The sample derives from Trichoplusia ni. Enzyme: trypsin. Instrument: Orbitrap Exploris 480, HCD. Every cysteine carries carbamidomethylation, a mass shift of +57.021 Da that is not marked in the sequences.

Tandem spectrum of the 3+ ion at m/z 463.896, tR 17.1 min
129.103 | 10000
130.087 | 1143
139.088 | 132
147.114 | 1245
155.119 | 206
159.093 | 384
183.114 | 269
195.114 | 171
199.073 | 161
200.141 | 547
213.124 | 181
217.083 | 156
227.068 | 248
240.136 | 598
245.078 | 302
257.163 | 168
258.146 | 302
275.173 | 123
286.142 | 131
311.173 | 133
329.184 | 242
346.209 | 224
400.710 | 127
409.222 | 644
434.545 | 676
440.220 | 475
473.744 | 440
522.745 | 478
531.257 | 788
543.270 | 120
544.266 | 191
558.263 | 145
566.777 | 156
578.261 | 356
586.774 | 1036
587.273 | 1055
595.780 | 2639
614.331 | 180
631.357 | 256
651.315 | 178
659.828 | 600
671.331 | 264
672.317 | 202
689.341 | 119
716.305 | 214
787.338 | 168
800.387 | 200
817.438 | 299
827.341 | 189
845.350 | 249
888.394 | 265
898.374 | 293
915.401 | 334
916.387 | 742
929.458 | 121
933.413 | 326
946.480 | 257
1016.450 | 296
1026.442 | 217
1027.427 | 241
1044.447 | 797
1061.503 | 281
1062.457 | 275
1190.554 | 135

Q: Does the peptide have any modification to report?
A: No modification to report.

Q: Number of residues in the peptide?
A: It contains 11 residues.

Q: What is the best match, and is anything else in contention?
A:
1. AKEDEWREAQK, 0.99

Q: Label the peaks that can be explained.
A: y1-18 (129.10), y1-17 (130.09), y1 (147.11), immonium W (159.09), b2-17 (183.11), b2 (200.14), ED-28 internal (217.08), ED-18 internal (227.07), ED internal (245.08), y2-18 (257.16), y2-17 (258.15), y2 (275.17), b3-18 (311.17), b3 (329.18), y3 (346.21), y6-17(2+) (400.71), y6(2+) (409.22), y10(3+) (440.22), y7(2+) (473.74), b8(2+) (522.75), y8(2+) (531.26), WREA internal (543.27), b9(2+) (558.26), y9-18(2+) (586.77), y9-18(2+) iso1 (587.27), y9(2+) (595.78), y5-17 (614.33), y5 (631.36), y10-17(2+) (651.32), y10(2+) (659.83), y6 (817.44), y7-17 (929.46), y7 (946.48), y8 (1061.50), y9 (1190.55)